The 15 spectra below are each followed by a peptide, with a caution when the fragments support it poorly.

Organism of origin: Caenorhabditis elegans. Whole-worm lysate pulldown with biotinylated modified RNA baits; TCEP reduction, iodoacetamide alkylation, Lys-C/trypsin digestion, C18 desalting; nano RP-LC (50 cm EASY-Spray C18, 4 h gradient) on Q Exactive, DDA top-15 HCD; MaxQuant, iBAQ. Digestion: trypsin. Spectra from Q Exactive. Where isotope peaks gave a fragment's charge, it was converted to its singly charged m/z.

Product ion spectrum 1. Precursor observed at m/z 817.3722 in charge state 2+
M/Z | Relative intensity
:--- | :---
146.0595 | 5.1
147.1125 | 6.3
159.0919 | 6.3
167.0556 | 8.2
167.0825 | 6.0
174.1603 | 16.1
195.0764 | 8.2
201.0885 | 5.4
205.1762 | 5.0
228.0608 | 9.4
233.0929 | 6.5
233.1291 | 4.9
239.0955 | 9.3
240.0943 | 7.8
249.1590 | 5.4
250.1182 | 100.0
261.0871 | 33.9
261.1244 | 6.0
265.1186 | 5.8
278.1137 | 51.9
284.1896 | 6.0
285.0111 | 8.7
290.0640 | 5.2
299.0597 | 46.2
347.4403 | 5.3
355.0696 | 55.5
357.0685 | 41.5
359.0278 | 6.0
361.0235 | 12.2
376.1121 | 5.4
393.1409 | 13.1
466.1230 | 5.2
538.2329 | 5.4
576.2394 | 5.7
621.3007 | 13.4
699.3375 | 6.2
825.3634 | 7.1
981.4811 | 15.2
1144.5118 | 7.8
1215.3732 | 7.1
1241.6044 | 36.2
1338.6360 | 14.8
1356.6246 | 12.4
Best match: NYS[Formyl]PYYNTIDDLK
Estimated probability: 40%
Observed mass: 1632.730 Da
Peaks accounted for: [(147.1125, "y1+"), (233.1291, "PY-CO internal"), (250.1182, "a2+"), (261.0871, "b2-NH3+"), (261.1244, "PY internal"), (278.1137, "b2+"), (376.1121, "b3-NH3+"), (393.1409, "b3+"), (538.2329, "PYYN internal"), (621.3007, "y10++"), (981.4811, "y8+"), (1144.5118, "b9+"), (1241.6044, "y10+"), (1338.6360, "y11-H2O+"), (1356.6246, "y11+")]

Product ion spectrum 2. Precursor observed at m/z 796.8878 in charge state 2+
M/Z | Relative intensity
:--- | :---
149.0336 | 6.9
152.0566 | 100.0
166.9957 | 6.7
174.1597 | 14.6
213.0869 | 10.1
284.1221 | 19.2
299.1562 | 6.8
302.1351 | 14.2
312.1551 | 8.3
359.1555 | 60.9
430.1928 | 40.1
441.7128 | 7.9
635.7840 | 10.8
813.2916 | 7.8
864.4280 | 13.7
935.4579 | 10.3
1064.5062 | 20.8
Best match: [Formyl]-TTAGAVEATSEITEGK
Estimated probability: 40%
Observed mass: 1591.761 Da
Peaks accounted for: [(213.0869, "b2-H2O+"), (284.1221, "b3-H2O+"), (302.1351, "b3+"), (359.1555, "b4+"), (430.1928, "b5+"), (864.4280, "y8+"), (935.4579, "y9+"), (1064.5062, "y10+")]

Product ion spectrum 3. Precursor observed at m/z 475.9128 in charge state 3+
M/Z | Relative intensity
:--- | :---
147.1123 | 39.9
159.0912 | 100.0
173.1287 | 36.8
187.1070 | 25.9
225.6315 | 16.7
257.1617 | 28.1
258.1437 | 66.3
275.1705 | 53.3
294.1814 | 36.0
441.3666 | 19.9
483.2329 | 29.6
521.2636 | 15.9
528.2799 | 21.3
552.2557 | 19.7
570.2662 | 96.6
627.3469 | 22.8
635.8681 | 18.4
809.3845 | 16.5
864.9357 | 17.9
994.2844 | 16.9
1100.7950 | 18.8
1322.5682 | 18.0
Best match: RYYSLDVSFFK as its M+1 isotope
Estimated probability: 99%
Modified residues: none
Share of listed intensity explained: 36%
Observed mass: 1424.717 Da (M+1 peak)
Peaks accounted for: [(147.1123, "y1+"), (294.1814, "y2+"), (483.2329, "b3+"), (528.2799, "y4+"), (552.2557, "b4-H2O+"), (570.2662, "b4+"), (627.3469, "y5+")]

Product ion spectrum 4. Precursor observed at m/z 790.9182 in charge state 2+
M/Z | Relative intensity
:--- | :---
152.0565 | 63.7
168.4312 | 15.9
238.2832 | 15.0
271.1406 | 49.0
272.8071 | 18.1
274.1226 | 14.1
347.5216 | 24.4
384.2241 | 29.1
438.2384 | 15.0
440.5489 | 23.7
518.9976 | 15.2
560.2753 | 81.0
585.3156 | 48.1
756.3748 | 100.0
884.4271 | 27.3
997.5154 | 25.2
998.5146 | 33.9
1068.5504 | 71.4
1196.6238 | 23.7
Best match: AAQLQALQGNPNAQR as its M+1 isotope
Estimated probability: 99%
Modified residues: none
Share of listed intensity explained: 59%
Observed mass: 1579.822 Da (M+1 peak)
Peaks accounted for: [(271.1406, "b3+"), (384.2241, "b4+"), (585.3156, "y5+"), (756.3748, "y7+"), (884.4271, "y8+"), (997.5154, "y9+"), (998.5146, "y9+ isotope"), (1068.5504, "y10+"), (1196.6238, "y11+")]

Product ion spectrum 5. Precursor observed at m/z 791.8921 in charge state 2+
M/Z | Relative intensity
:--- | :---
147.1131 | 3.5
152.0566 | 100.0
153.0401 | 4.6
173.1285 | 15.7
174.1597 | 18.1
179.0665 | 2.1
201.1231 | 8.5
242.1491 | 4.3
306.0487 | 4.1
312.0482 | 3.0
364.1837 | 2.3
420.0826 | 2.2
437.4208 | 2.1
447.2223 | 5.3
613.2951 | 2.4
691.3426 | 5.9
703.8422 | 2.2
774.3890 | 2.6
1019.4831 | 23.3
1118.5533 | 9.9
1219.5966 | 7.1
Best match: SLYTVNVN[Deamidated]GQEVMK
Estimated probability: 75%
Alternative assignments: SLYTVN[Deamidated]VNGQEVMK, probability 10%
Observed mass: 1581.770 Da
Peaks accounted for (best match): [(147.1131, "y1+"), (173.1285, "a2+"), (201.1231, "b2+"), (364.1837, "b3+"), (447.2223, "b4-H2O+"), (691.3426, "y6+"), (1019.4831, "y9+"), (1118.5533, "y10+"), (1219.5966, "y11+")]

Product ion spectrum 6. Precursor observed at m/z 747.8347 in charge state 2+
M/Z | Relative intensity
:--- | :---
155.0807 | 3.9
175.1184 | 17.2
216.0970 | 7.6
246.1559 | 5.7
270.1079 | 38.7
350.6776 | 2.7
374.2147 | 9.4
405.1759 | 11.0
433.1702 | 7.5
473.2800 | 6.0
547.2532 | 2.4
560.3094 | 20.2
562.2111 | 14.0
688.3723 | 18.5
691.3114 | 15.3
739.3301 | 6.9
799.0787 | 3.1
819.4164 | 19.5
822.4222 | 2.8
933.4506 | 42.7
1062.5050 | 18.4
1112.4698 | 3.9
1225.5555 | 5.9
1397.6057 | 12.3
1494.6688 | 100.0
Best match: PGDYENMQSVQAR
Estimated probability: 99%
Modified residues: none
Share of listed intensity explained: 67%
Observed mass: 1493.655 Da
Peaks accounted for: [(155.0807, "b2+"), (175.1184, "y1+"), (216.0970, "QS internal"), (246.1559, "y2+"), (270.1079, "b3+"), (374.2147, "y3+"), (405.1759, "a4+"), (433.1702, "b4+"), (473.2800, "y4+"), (560.3094, "y5+"), (562.2111, "b5+"), (688.3723, "y6+"), (739.3301, "p-NH3++"), (819.4164, "y7+"), (933.4506, "y8+"), (1062.5050, "y9+"), (1225.5555, "y10+"), (1397.6057, "y12+")]

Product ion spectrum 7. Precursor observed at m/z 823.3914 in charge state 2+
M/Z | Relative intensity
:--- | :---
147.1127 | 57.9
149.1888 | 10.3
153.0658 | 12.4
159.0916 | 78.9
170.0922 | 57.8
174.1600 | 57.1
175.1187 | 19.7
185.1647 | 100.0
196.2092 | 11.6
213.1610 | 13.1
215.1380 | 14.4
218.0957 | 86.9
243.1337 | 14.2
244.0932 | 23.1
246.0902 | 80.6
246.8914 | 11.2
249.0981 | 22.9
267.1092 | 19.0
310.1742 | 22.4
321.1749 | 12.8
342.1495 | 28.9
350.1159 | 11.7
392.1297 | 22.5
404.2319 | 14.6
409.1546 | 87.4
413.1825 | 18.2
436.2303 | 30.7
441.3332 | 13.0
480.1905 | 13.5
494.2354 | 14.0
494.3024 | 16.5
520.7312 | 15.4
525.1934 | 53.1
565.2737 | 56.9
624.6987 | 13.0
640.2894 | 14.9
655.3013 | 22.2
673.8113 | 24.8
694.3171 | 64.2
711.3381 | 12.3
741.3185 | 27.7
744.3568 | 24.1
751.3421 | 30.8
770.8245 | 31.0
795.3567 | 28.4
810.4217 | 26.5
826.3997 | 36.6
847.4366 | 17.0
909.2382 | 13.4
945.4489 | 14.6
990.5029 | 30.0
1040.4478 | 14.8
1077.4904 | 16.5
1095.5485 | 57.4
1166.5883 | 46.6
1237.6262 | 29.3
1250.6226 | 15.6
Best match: NMYAAN[Deamidated]GIGC[Carbamidomethyl]VLAYK
Estimated probability: 95%
Modified residues: deamidation on N6 and carbamidomethylation on C10
Share of listed intensity explained: 33%
Observed mass: 1644.768 Da
Peaks accounted for: [(147.1127, "y1+"), (218.0957, "a2+"), (244.0932, "AN[Deamidated]G internal"), (246.0902, "b2+"), (310.1742, "y2+"), (392.1297, "b3-NH3+"), (409.1546, "b3+"), (480.1905, "b4+"), (494.3024, "y4+"), (810.4217, "y7+"), (1095.5485, "y10+"), (1166.5883, "y11+"), (1237.6262, "y12+")]

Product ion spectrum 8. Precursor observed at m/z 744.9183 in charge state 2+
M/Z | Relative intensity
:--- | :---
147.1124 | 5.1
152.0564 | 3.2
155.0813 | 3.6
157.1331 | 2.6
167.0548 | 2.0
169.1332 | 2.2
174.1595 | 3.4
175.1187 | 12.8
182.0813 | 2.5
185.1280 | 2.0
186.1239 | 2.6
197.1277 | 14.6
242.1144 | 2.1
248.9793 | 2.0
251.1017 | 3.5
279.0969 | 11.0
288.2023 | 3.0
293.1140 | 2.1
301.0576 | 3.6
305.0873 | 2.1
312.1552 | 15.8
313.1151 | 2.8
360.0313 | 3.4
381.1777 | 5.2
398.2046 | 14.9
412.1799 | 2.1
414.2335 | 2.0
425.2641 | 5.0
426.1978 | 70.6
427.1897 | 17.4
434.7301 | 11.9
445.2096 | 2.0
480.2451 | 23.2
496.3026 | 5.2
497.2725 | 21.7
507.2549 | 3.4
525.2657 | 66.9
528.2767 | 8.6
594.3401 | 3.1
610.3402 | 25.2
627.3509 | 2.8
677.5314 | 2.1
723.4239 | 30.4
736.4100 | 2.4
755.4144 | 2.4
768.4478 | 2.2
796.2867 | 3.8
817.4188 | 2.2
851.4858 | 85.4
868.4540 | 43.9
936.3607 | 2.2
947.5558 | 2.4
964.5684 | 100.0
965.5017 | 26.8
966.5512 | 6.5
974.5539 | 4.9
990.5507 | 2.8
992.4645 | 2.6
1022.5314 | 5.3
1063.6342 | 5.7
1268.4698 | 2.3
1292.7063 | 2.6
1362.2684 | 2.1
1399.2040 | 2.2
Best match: [Delta:H(2)C(2)]-LGDNVIQINAHLR
Estimated probability: 90%
Modified residues: an acetaldehyde adduct on the N-terminus
Share of listed intensity explained: 66%
Observed mass: 1487.822 Da
Peaks accounted for: [(169.1332, "a2+"), (175.1187, "y1+"), (197.1277, "b2+"), (288.2023, "y2+"), (312.1552, "b3+"), (398.2046, "a4+"), (425.2641, "y3+"), (426.1978, "b4+"), (496.3026, "y4+"), (497.2725, "a5+"), (507.2549, "b5-H2O+"), (525.2657, "b5+"), (610.3402, "y5+"), (723.4239, "y6+"), (736.4100, "p-NH3++"), (851.4858, "y7+"), (964.5684, "y8+"), (1063.6342, "y9+"), (1292.7063, "y11+")]

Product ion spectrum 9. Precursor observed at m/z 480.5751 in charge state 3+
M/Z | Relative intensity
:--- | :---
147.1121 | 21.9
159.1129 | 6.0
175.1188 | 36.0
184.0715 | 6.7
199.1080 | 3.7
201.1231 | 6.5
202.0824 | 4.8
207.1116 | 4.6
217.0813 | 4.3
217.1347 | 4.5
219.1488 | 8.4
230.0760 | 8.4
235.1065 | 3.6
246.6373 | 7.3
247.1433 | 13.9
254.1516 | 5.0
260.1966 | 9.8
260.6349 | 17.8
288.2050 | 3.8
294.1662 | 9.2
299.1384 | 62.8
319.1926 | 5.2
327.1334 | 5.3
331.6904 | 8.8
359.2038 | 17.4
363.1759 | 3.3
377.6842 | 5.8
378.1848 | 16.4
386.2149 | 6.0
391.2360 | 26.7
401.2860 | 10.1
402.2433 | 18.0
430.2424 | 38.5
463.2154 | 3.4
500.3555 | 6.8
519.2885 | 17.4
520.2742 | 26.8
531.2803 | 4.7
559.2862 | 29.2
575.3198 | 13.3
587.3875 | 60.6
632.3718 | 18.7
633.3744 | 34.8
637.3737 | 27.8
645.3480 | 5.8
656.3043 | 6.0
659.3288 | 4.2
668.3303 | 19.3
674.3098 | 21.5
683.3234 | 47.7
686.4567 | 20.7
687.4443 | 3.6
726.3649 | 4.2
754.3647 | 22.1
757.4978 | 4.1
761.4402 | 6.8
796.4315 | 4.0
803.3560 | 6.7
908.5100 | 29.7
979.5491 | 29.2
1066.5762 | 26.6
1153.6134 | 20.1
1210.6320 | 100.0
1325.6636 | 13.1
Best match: NN[Deamidated]GSSAFVSPFRR
Estimated probability: 85%
Modified residues: deamidation on N2
Share of listed intensity explained: 28%
Observed mass: 1438.703 Da
Peaks accounted for: [(175.1188, "y1+"), (202.0824, "a2+"), (230.0760, "b2+"), (331.6904, "y5++"), (645.3480, "y5-NH3+"), (761.4402, "y6+"), (908.5100, "y7+"), (979.5491, "y8+"), (1066.5762, "y9+"), (1153.6134, "y10+"), (1210.6320, "y11+"), (1325.6636, "y12+")]

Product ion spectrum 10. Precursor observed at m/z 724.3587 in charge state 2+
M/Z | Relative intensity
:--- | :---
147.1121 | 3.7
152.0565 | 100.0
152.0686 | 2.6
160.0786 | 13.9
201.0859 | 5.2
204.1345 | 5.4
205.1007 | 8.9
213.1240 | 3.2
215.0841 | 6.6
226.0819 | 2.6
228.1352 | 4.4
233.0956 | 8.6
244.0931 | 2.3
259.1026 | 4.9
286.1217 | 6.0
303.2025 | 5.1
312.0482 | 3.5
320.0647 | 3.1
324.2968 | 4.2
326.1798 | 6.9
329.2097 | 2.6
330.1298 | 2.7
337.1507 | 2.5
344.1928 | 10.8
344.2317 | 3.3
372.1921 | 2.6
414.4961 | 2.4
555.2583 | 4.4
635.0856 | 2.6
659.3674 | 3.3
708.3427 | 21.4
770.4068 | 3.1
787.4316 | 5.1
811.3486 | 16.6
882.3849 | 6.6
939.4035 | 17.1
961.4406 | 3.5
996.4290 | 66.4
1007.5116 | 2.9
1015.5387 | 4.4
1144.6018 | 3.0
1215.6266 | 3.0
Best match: MTAEEVQDQIVK[Carbamidomethyl]
Estimated probability: 40%
Observed mass: 1446.703 Da
Peaks accounted for: [(204.1345, "y1+"), (205.1007, "a2+"), (215.0841, "b2-H2O+"), (233.0956, "b2+"), (286.1217, "b3-H2O+"), (303.2025, "y2+"), (659.3674, "y5+"), (770.4068, "y6-NH3+"), (787.4316, "y6+"), (1015.5387, "y8+"), (1144.6018, "y9+"), (1215.6266, "y10+")]

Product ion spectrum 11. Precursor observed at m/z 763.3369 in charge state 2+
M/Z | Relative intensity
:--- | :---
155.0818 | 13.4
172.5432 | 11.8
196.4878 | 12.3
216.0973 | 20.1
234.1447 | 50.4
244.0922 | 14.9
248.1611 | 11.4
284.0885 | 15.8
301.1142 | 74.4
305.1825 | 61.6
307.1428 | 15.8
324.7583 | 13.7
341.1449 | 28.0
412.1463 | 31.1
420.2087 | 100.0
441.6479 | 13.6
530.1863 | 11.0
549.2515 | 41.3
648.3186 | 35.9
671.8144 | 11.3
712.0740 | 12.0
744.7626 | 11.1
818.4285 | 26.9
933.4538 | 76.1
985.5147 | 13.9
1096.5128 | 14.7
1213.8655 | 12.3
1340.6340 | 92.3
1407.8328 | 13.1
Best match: EGDQYDGIVEN[Deamidated]ASK
Estimated probability: 99%
Modified residues: deamidation on N11
Share of listed intensity explained: 65%
Observed mass: 1524.659 Da
Peaks accounted for: [(216.0973, "DQ-CO internal"), (234.1447, "y2+"), (244.0922, "DQ internal"), (284.0885, "b3-H2O+"), (301.1142, "GDQ internal"), (305.1825, "y3+"), (412.1463, "b4-H2O+"), (420.2087, "y4+"), (549.2515, "y5+"), (648.3186, "y6+"), (818.4285, "y8+"), (933.4538, "y9+"), (1096.5128, "y10+")]

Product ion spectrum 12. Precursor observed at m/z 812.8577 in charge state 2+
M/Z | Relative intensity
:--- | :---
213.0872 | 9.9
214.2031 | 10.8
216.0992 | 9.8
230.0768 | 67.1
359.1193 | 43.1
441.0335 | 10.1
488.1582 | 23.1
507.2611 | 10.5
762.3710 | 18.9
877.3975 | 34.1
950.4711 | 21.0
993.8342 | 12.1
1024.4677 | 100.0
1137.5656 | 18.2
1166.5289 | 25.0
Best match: NDEELFN[Deamidated]NTSQANK
Estimated probability: 75%
Alternative assignments: NDEELFNNTSQAN[Deamidated]K, probability 5%; NDEELFNN[Deamidated]TSQANK, probability 5%
Observed mass: 1623.701 Da
Peaks accounted for (best match): [(216.0992, "NT internal"), (230.0768, "b2+"), (359.1193, "b3+"), (488.1582, "b4+"), (762.3710, "y7+"), (877.3975, "y8+"), (1024.4677, "y9+"), (1137.5656, "y10+")]

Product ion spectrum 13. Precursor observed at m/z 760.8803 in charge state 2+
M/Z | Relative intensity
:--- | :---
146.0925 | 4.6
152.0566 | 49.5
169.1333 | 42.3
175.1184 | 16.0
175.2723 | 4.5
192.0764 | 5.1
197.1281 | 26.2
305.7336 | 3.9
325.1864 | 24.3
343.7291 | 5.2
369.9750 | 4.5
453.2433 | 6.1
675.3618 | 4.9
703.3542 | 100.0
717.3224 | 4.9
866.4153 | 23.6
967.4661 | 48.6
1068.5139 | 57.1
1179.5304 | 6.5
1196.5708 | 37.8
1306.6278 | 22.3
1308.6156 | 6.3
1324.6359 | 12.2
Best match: PVQQTTYPGC[Carbamidomethyl]TIR
Estimated probability: 99%
Modified residues: carbamidomethylation on C10
Share of listed intensity explained: 81%
Observed mass: 1519.746 Da
Peaks accounted for: [(169.1333, "a2+"), (175.1184, "y1+"), (197.1281, "b2+"), (325.1864, "b3+"), (453.2433, "b4+"), (703.3542, "y6+"), (866.4153, "y7+"), (967.4661, "y8+"), (1068.5139, "y9+"), (1196.5708, "y10+"), (1306.6278, "y11-H2O+"), (1324.6359, "y11+")]

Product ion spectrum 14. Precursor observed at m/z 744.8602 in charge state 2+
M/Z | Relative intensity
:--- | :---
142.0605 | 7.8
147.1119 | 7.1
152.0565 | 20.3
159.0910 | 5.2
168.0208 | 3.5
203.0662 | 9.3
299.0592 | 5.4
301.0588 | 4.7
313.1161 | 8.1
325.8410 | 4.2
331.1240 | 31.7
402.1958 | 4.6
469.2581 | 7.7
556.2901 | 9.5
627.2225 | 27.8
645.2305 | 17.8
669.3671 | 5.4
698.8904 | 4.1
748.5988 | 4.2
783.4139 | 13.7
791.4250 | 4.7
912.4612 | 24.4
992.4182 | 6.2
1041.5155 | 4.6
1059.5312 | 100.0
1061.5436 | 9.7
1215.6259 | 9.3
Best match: SDAGVFQ[Deamidated]NLSFFR
Estimated probability: 95%
Modified residues: deamidation on Q7
Share of listed intensity explained: 62%
Observed mass: 1487.706 Da
Peaks accounted for: [(203.0662, "b2+"), (313.1161, "b4-H2O+"), (331.1240, "b4+"), (469.2581, "y3+"), (556.2901, "y4+"), (669.3671, "y5+"), (783.4139, "y6+"), (912.4612, "y7+"), (1041.5155, "y8-H2O+"), (1059.5312, "y8+"), (1215.6259, "y10+")]

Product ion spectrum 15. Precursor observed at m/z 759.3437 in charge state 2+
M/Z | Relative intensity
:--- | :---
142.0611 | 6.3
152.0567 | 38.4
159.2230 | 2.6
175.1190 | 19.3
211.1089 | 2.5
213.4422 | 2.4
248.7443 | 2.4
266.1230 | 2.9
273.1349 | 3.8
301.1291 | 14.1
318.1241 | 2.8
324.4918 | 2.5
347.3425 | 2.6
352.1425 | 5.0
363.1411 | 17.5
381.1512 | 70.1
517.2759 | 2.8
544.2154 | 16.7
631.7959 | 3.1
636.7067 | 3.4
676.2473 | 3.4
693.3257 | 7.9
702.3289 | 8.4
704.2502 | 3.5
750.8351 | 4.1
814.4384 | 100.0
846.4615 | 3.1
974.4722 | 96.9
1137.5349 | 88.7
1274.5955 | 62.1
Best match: NQ[Deamidated]HYC[Carbamidomethyl]PTVNVER
Estimated probability: 50%
Alternative assignments: N[Deamidated]QHYC[Carbamidomethyl]PTVNVER, probability 45%
Observed mass: 1516.673 Da
Peaks accounted for (best match): [(175.1190, "y1+"), (273.1349, "HY-CO internal"), (301.1291, "HY internal"), (363.1411, "b3-H2O+"), (381.1512, "b3+"), (517.2759, "y4+"), (544.2154, "b4+"), (676.2473, "a5+"), (702.3289, "y11++"), (704.2502, "b5+"), (750.8351, "p-NH3++"), (814.4384, "y7+"), (974.4722, "y8+"), (1137.5349, "y9+"), (1274.5955, "y10+")]